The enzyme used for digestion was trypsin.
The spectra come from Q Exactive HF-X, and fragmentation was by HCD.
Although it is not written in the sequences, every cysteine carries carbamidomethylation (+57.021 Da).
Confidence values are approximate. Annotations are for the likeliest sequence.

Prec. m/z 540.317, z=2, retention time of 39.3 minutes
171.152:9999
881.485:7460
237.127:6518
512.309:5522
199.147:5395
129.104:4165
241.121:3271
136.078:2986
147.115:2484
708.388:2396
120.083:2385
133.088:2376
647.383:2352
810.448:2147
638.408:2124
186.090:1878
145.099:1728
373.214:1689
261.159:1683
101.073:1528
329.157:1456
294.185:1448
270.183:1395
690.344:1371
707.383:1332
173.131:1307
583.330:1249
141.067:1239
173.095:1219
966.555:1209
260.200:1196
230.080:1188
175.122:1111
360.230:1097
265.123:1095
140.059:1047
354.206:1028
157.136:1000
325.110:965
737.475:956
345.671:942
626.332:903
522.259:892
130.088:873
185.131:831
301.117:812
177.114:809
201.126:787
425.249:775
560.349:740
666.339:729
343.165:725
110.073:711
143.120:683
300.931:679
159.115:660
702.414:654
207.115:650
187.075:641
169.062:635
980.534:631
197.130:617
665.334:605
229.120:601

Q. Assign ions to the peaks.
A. 129.104: y1-H2O+; 130.088: y1-NH3+; 136.078: Imm-Y; 147.115: y1+; 171.152: a2+; 199.147: b2+; 261.159: y2+; 270.183: b3+; 360.230: y3+; 560.349: y5+; 647.383: y6+; 810.448: y7+; 881.485: y8+

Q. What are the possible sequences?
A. VVAYSSLVNK
Confidence: 99%

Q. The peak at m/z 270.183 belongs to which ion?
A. That's b3+ at m/z 270.183, in other words the first 3 residues (VVA), charge 1+.

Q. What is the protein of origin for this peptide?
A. Chromosomal replication initiator protein DnaA (dnaA, A0A1D2KLJ2, Brochothrix thermosphacta), residues 322 to 331.

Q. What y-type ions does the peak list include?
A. y1, y2, y3, y5, y6, y7 and y8.